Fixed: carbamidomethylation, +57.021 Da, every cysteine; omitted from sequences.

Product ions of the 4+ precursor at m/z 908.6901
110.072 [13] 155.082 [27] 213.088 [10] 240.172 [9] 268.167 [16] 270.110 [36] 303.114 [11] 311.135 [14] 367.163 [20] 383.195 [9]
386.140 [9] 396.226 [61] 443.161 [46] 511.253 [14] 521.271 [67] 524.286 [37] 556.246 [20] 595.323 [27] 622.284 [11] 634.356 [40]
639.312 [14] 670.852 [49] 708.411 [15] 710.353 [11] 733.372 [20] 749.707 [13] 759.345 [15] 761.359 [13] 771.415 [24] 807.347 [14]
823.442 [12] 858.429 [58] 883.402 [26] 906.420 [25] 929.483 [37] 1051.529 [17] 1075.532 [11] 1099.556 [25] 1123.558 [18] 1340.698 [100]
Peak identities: immonium H (110.072); internal PG (155.082); internal DP (213.088); internal PGL (268.167); internal DPG (270.110); internal PPGD (367.163); internal DPGL (383.195); internal PGLQ (396.226); y5 (521.271); internal PGLQQ (524.286); internal PGLQQA (595.323); y6 (634.356); y14 2+ (670.852); y7 (771.415); y9 (929.483); y23 2+ (1123.558); y14 (1340.698)
Leading candidate: [+43.0058]-MDPGLQQALNGM[+15.9949]APPGDTAMHVPAGSVASHLGTTSR [weak, 45%] / [+43.0058]-M[+15.9949]DPGLQQALNGMAPPGDTAMHVPAGSVASHLGTTSR [very weak, 10%]
The peaks do not settle the modification site.

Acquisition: Source organism: Homo sapiens. Digested with trypsin. The fragmentation method was HCD.